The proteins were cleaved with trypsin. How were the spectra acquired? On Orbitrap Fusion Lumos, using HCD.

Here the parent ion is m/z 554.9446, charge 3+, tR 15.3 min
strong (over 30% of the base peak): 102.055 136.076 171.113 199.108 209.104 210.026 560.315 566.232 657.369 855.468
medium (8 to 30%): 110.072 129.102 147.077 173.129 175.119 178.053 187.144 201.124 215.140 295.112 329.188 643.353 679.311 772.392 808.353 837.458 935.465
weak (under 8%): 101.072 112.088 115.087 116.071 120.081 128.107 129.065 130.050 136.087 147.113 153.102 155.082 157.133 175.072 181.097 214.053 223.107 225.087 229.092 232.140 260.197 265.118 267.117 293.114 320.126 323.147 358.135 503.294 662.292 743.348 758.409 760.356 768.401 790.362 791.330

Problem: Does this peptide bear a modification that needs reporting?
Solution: None.

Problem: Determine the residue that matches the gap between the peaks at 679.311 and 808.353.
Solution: Measured gap 129.042 versus residue mass 129.043: a match to glutamate (E).

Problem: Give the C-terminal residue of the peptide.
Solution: Arginine (R).

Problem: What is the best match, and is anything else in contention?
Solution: AHNNELEPTPGNTLR
Conf.: almost certain, 99%

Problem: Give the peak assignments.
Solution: immonium E (102.055); immonium H (110.072); immonium R-NH3 (112.088); y1 (175.119); b2 (209.104); b3 (323.147); y6++ (329.188); internal-NNE (358.135); y4 (503.294); y5 (560.315); b5 (566.232); y6 (657.369); b6-NH3 (662.292); b6 (679.311); y7 (758.409); b7-NH3 (791.330); b7 (808.353); y8-H2O (837.458); y8 (855.468)

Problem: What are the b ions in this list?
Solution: b2, b3, b5, b6 and b7.

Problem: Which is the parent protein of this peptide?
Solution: DNA-directed RNA polymerase II subunit RPB1 (POLR2A, P24928), residues 720 to 734.

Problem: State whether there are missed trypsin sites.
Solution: No missed sites.

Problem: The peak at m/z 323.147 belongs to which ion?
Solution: Ion b3 is the peak at m/z 323.147: the first 3 residues (AHN), charge 1+.